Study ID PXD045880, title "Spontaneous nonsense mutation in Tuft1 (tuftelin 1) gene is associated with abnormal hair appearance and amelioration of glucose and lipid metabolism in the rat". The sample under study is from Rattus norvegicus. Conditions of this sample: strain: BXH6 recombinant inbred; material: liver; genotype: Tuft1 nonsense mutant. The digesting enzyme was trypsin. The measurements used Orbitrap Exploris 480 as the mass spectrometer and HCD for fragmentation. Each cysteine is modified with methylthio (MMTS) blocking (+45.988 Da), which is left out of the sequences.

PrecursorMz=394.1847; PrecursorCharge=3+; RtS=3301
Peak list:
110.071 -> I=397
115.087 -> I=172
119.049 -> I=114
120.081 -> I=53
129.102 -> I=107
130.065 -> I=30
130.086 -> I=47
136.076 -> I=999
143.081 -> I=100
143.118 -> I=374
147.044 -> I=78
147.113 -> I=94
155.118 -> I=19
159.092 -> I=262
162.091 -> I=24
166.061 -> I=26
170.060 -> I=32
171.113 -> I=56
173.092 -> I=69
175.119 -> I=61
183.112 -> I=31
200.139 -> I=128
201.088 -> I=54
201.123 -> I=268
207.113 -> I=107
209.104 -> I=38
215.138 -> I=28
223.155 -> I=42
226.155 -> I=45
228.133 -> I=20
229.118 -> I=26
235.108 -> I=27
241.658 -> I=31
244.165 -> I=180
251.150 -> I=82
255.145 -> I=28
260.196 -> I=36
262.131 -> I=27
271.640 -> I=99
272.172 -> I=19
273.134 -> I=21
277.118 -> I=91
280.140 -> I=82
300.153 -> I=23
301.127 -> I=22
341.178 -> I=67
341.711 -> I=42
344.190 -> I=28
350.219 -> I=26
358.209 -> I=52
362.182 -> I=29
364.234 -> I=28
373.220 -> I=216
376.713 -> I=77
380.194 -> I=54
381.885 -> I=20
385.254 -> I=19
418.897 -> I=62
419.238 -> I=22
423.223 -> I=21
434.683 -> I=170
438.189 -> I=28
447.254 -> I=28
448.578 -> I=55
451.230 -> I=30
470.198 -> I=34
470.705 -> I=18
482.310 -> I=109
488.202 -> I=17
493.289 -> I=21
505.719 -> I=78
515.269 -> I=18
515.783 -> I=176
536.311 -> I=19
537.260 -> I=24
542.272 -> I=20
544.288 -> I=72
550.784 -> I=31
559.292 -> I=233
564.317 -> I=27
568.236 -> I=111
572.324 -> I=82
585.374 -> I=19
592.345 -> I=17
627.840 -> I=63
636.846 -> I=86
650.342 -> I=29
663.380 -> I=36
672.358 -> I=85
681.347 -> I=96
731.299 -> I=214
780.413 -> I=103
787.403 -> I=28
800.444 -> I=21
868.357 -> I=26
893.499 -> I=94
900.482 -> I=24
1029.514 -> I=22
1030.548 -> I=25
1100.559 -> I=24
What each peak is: [(110.071, "Imm-H"), (120.081, "Imm-F"), (136.076, "Imm-Y"), (143.118, "a2"), (171.113, "b2"), (175.119, "y1"), (255.145, "y2-NH3"), (272.172, "y2"), (280.140, "AAH internal"), (419.238, "y3"), (434.683, "y6^2"), (470.198, "y7^2"), (505.719, "y8^2"), (568.236, "y4"), (731.299, "y5"), (868.357, "y6")]
ID: GLAAHYCFPR (99%)
Mods: only the fixed ones | Calculated monoisotopic mass: 1179.5318 Da | Error: +0.4 ppm | Matched intensity: 35% | Backbone bonds with an ion: 8 of 9 | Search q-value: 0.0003 | Protein: AP-3 complex subunit beta (Ap3b1, A0ABK0LIE5) | Location: 883-892 | Residues whose order the peaks leave open: G1-L2